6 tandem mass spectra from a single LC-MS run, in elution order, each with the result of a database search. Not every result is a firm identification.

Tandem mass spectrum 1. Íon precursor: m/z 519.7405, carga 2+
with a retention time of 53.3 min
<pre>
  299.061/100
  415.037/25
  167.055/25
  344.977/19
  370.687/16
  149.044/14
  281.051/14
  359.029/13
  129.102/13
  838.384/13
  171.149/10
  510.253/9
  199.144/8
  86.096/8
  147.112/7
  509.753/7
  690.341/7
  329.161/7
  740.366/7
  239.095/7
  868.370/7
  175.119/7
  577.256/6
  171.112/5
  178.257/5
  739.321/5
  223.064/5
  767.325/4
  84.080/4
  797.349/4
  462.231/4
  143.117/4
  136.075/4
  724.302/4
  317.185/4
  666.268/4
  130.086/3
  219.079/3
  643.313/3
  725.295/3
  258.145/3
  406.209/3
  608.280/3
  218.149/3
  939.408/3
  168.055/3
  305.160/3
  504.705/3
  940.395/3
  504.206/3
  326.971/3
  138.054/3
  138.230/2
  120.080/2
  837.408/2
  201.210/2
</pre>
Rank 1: KEGFDADEK
Confidence: 65%
Lower-ranked matches: -
Labelled peaks: y(1)-H2O 129.102; y(1) 147.112; b(5) 577.256; imm K-NH3 84.080; b(4) 462.231; y(6) 724.302; y(1)-NH3 130.086; b(2) 258.145; imm F 120.080

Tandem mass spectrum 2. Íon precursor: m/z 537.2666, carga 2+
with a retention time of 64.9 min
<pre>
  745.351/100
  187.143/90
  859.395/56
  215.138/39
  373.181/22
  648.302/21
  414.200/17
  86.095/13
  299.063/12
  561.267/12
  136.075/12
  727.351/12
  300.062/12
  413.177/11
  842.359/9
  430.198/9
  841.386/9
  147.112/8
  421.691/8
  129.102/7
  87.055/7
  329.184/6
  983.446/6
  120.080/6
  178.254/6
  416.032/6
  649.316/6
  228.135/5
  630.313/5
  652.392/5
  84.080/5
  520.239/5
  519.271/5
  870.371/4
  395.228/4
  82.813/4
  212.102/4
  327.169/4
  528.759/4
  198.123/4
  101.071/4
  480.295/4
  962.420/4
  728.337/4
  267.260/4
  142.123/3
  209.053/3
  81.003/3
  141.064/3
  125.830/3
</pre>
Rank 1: no confident match

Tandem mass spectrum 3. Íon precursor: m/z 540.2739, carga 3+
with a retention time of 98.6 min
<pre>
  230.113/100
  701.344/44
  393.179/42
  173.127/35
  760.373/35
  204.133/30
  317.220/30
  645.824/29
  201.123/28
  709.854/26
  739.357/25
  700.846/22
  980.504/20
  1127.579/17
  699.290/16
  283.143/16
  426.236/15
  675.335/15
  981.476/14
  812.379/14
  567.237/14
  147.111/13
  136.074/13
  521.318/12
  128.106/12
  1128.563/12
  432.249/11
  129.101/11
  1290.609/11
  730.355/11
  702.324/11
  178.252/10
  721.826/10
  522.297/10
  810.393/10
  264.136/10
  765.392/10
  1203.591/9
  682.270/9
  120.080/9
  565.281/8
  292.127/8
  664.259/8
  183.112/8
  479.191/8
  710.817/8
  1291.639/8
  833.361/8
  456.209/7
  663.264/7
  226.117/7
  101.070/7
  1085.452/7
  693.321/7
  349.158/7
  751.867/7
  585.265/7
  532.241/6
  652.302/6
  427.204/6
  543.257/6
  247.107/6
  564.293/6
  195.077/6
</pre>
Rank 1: VTQYFGLLNEDLGK, carrying a sodium ion in place of a proton (+21.982 Da) at an undetermined site
Confidence: 90%
Lower-ranked matches: -
Labelled peaks: internal-TQ 230.113; y(12)-NH3(2+) 701.344; internal-TQY 393.179; a(2) 173.127; y(13)(2+) 760.373; y(2) 204.133; y(3) 317.220; y(11)(2+) 645.824; b(2) 201.123; y(12)(2+) 709.854; y(12)-H2O(2+) 700.846; y(9) 980.504; y(10) 1127.579; y(1) 147.111; imm Y 136.074; y(4) 432.249; y(1)-H2O 129.101; y(11) 1290.609; y(7) 810.393; internal-QY-CO 264.136; imm F 120.080; internal-QY 292.127; b(2)-H2O 183.112; imm Q 101.070; y(6)(2+) 349.158; y(13)-NH3(2+) 751.867; y(10)(2+) 564.293

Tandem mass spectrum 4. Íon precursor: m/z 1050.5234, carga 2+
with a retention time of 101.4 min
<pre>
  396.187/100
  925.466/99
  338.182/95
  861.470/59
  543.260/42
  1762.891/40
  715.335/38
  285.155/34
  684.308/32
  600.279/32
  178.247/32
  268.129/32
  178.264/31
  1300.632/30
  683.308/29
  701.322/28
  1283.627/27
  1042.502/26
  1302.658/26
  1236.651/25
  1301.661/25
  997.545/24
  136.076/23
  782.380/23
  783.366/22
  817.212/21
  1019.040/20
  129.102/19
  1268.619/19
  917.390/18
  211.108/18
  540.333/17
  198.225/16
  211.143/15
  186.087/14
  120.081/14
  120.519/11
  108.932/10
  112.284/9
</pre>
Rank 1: IN(-nh3)GQFGTVEFVPIHFM(ox)HK
Confidence: 70%
Lower-ranked matches: -
Labelled peaks: b(4) 396.187; y(7) 925.466; y(7)-CH4SO 861.470; b(5) 543.260; y(5) 715.335; b(7)-NH3 684.308; b(6) 600.279; b(3) 268.129; y(10) 1300.632; b(7)-H2O 683.308; b(7) 701.322; y(10)-NH3 1283.627; y(10)-CH4SO 1236.651; b(8)-H2O 782.380; b(8)-NH3 783.366; y(1)-H2O 129.102; b(2) 211.108; internal-PI 211.143; internal-GQ 186.087; imm F 120.081

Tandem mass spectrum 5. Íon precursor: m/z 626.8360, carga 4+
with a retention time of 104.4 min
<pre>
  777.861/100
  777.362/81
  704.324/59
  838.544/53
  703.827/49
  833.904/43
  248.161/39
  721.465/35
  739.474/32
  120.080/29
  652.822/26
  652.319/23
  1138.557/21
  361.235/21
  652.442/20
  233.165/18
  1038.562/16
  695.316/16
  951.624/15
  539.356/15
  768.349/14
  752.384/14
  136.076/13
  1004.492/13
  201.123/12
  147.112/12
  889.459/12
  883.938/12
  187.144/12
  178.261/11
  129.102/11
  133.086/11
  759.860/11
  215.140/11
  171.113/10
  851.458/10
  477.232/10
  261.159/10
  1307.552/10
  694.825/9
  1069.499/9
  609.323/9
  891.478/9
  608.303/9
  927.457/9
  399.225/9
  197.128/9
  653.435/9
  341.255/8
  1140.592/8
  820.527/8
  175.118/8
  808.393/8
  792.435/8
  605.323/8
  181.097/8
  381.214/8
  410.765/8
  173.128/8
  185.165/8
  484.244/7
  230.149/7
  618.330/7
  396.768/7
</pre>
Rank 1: KVLPTLSVLFCGEIDHFKNDTK
Confidence: 90%
Lower-ranked matches: -
Labelled peaks: y(13)(2+) iso1 777.861; y(13)(2+) 777.362; y(12)(2+) iso1 704.324; b(8) 838.544; y(12)(2+) 703.827; y(14)(2+) 833.904; y(2) 248.161; b(7)-H2O 721.465; b(7) 739.474; imm F 120.080; y(11)(2+) iso1 652.822; y(11)(2+) 652.319; b(7)-H2O(2+) 361.235; b(6) 652.442; internal-LF-CO 233.165; y(12)-NH3(2+) 695.316; b(9) 951.624; b(5) 539.356; y(13)-H2O(2+) 768.349; y(6) 752.384; y(8) 1004.492; internal-LS 201.123; y(1) 147.112; y(7) 889.459; internal-TL-CO 187.144; y(1)-H2O 129.102; internal-TL 215.140; y(4) 477.232; internal-LF 261.159; y(12)-H2O(2+) 694.825; internal-PTLS 399.225; internal-TL-H2O 197.128; b(3) 341.255; b(8)-H2O 820.527; y(5) 605.323; b(8)-H2O(2+) 410.765; internal-LS-CO 173.128; y(2)-H2O 230.149

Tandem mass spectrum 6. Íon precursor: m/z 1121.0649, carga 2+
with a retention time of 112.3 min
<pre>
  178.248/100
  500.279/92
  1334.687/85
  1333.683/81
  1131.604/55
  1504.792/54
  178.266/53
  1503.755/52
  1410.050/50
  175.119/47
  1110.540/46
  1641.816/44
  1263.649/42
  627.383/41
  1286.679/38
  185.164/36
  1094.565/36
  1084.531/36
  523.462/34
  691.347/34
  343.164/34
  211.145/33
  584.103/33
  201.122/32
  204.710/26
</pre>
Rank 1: SLQDFFGLAMSDSNLLDVIR
Confidence: 65%
Lower-ranked matches: -
Labelled peaks: y(12) iso1 1334.687; y(12) 1333.683; y(10) 1131.604; y(14) 1503.755; y(1) 175.119; b(10) 1110.540; b(2) 201.122

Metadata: Sample details: organism: Saccharomyces cerevisiae. For digestion, trypsin was used. The method of fragmentation was HCD.